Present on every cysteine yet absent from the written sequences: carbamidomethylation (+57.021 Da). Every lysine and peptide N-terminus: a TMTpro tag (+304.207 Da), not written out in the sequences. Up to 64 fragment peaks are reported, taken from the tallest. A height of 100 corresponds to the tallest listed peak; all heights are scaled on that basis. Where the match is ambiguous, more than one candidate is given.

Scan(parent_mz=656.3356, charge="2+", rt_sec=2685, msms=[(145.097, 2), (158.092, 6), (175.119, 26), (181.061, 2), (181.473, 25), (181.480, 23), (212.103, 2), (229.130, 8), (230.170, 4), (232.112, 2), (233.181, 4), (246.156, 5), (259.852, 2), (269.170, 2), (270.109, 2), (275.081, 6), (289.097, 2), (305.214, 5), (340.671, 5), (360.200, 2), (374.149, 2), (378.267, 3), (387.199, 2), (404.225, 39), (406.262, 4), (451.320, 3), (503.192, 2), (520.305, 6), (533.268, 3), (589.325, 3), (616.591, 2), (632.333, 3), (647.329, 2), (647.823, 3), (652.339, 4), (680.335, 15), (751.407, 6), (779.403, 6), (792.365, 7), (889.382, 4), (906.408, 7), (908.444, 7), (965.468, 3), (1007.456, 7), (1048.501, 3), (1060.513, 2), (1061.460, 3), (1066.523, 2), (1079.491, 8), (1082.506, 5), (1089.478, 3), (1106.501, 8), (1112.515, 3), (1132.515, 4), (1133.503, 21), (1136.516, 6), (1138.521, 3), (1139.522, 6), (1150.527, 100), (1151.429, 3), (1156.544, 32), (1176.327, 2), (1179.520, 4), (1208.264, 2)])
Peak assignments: 175.12 = y1+, 246.16 = y2+, 404.23 = y4+, 533.27 = y5+, 632.33 = y6+, 792.37 = y7+, 906.41 = y8+, 406.26 = b1+, 520.31 = b2+, 680.34 = b3+, 779.40 = b4+, 908.44 = b5+, 965.47 = b6+, 1066.52 = b7+, 158.09 = y1-NH3+, 229.13 = y2-NH3+, 387.20 = y4-NH3+, 889.38 = y8-NH3+, 1048.50 = b7-H2O+, 378.27 = a1+, 652.34 = a3+, 751.41 = a4+, 647.33 = parent-H2O++, 647.82 = parent-NH3++, 374.15 = internal-NCV, 503.19 = internal-NCVE, 305.21 = intact tag
Candidate sequences:
* TNCVEGTAR, probability 0.99
Modified residues: only the fixed ones
Bond coverage: 8 of 8
Specificity: one end was not made by the enzyme

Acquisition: Species listed for the study: Homo sapiens and Mus musculus. Recorded for this sample: run type: fraction series; material: hippocampus; tmt channels: wild type and Crbn knockout mice (4 each); fraction: 10. Protein cleavage by trypsin. The fragmentation method was HCD, and the measurements were made on Orbitrap Eclipse.